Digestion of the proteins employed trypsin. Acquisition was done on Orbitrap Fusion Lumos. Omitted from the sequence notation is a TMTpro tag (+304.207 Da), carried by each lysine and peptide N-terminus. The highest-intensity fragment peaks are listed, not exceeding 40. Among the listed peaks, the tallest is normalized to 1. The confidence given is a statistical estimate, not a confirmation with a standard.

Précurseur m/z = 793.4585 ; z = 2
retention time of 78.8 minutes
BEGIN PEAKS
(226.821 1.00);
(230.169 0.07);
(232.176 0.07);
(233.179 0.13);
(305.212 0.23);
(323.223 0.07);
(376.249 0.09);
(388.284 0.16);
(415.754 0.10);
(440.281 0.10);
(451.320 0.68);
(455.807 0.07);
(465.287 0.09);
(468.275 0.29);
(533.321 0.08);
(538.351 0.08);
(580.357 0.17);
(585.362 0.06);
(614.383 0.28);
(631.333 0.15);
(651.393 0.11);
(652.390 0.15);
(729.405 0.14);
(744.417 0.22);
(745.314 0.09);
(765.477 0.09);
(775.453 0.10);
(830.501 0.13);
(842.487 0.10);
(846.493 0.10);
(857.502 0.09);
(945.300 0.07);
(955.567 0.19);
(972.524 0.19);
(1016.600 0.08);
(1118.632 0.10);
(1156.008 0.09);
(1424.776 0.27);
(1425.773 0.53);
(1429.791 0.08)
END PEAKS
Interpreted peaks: 451.320 [y1]; 614.383 [y2]; 729.405 [y3]; 842.487 [y4]; 955.567 [y5]; 1118.632 [y6]; 468.275 [b1]; 631.333 [b2]; 744.417 [b3]; 857.502 [b4]; 972.524 [b5]; 440.281 [a1]; 305.212 [intact tag]
Candidate peptides: {"YYLLDYK": "99%"}
Modifications: only the fixed ones | Elemental formula: C65[13C]14H118N10[15N]4O19 | Precursor error: -1.5 ppm | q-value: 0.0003 | Precursor neutral mass: 1584.902 Da | Residues whose order the peaks leave open: none